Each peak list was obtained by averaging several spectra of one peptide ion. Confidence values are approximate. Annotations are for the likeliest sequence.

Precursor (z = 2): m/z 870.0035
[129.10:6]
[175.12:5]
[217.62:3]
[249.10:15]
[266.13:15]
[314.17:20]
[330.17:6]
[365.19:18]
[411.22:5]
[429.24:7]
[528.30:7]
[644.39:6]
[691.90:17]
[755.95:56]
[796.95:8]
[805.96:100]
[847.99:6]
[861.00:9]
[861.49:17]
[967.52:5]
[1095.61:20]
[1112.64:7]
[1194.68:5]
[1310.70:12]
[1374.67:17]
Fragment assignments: 644.39 y5, 1112.64 y9, 755.95 y13^2, 330.17 b3, 429.24 b4, 528.30 b5, 1095.61 b10, 796.95 b14^2, 129.10 y1-H2O, 1194.68 y10-NH3, 411.22 b4-H2O, 861.00 precursor-H2O^2, 861.49 precursor-NH3^2
Call: LDTVVVPTNRPMIRK (high)
Elemental formula: C76H135N23O21S | Theoretical neutral mass: 1737.9924 Da | Matched intensity: 40% | Protein match: Protein translocase subunit SecA (secA, P10408) | Species: Escherichia coli

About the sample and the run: Sample origin: Escherichia coli. The data were collected using HCD fragmentation.